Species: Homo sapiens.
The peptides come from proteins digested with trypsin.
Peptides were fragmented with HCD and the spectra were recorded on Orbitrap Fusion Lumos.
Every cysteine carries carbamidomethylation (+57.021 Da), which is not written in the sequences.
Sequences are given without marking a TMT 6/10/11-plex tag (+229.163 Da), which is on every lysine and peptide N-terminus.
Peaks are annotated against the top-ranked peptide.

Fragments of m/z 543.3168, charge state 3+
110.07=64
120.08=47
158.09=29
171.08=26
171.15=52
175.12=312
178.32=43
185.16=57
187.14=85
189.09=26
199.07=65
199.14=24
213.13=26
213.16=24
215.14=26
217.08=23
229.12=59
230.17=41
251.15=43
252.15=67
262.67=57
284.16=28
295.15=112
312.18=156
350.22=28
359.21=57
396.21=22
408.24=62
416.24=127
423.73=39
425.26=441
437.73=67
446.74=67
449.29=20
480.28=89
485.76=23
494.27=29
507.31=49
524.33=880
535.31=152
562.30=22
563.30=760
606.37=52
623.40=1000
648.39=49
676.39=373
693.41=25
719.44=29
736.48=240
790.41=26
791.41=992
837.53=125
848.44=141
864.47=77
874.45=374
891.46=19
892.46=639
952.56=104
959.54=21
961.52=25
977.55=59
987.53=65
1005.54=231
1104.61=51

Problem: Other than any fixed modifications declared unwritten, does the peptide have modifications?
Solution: Modifications to report: none.

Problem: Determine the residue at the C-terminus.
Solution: R, arginine.

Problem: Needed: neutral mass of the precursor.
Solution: Neutral mass = 3 × (m/z − 1.00728) = 1626.929 Da.

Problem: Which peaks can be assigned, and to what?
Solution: {"623.40": "y5", "791.41": "b5", "524.33": "y4", "563.30": "b3", "892.46": "b6", "425.26": "y3", "874.45": "b6-H2O", "676.39": "b4", "175.12": "y1", "736.48": "y6", "1005.54": "b7", "312.18": "y2", "535.31": "a3", "416.24": "b2", "837.53": "y7", "295.15": "y2-NH3", "952.56": "y8", "187.14": "int. TL-CO", "864.47": "a6", "987.53": "b7-H2O", "199.07": "int. DT-H2O", "110.07": "imm(H)", "408.24": "y3-NH3", "977.55": "a7", "229.12": "int. LD", "262.67": "y4++", "185.16": "int. LV-CO", "359.21": "b1", "606.37": "y5-NH3", "171.15": "int. VV-CO", "1104.61": "b8", "648.39": "a4", "507.31": "y4-NH3", "120.08": "imm(F)", "251.15": "int. LH", "230.17": "tag ion", "158.09": "y1-NH3", "350.22": "int. VLH", "213.13": "y3++", "215.14": "int. TL", "189.09": "int. DT-CO", "199.14": "int. VV", "213.16": "int. LV", "217.08": "int. DT", "449.29": "int. VVLH"}

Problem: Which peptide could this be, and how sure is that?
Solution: EGFLDTLVVLHR [very high]

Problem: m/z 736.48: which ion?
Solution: Peak at m/z 736.48, assigned y6: the last 6 residues (LVVLHR), charge 1+.

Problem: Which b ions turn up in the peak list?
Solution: b1, b2, b3, b4, b5, b6, b7 and b8.